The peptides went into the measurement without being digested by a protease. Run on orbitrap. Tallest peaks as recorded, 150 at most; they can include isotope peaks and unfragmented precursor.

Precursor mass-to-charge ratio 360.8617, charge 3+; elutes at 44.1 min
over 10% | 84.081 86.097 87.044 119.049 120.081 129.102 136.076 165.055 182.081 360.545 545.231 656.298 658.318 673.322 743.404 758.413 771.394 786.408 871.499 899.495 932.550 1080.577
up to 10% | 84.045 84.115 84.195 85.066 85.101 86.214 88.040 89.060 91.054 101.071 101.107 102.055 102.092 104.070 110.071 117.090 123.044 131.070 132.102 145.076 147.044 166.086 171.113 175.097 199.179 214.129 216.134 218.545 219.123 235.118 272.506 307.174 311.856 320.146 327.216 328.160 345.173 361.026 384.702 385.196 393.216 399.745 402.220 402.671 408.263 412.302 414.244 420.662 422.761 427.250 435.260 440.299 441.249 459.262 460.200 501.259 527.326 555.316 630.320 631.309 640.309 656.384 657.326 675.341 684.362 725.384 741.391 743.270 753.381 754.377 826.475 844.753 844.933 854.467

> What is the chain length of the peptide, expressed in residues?
Its length is 9 residues.

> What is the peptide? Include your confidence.
KSEDGRLIY - very high

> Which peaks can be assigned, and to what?
84.045: immonium E-H2O; 84.081: immonium K-NH3; 86.097: immonium L/I; 88.040: immonium D; 101.107: a1; 102.055: immonium E; 136.076: immonium Y; 182.081: y1; 216.134: b2; 327.216: int(GRL); 328.160: b6-H2O 2+; 345.173: b3; 384.702: b7-H2O 2+; 385.196: b7-NH3 2+; 440.299: int(GRLI); 441.249: b8-H2O 2+; 460.200: b4; 656.298: b6-NH3; 673.322: b6; 758.413: a7; 786.408: b7; 871.499: a8; 899.495: b8

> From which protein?
Transmembrane protein 70, mitochondrial (TMEM70, Q9BUB7), residues 88 to 96.